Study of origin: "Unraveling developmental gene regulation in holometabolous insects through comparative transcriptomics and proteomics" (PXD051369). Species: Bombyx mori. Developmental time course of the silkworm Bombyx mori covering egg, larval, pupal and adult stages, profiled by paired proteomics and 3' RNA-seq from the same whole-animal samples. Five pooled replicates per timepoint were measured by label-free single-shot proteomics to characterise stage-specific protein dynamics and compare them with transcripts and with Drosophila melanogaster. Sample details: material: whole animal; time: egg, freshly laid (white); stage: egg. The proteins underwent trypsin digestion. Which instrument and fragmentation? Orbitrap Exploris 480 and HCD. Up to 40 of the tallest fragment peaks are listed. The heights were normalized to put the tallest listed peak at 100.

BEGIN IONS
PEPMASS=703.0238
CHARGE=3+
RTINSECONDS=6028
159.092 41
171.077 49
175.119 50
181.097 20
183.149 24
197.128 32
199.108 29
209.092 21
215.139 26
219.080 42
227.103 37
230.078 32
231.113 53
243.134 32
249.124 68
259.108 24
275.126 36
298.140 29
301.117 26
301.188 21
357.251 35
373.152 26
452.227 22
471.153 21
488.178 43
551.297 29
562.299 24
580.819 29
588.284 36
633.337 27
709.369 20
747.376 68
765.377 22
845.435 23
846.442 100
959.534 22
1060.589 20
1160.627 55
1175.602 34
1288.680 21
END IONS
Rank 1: EPIPEAYFPK[+57.0215]LDSLTSSR, very weak
Neutral mass: 2106.050 Da
Annotation: 175.119 is y1+, 199.108 is a2+, 209.092 is b2-H2O+, 227.103 is b2+, 298.140 is PEA internal, 580.819 is y10++, 765.377 is y7+, 1160.627 is y10+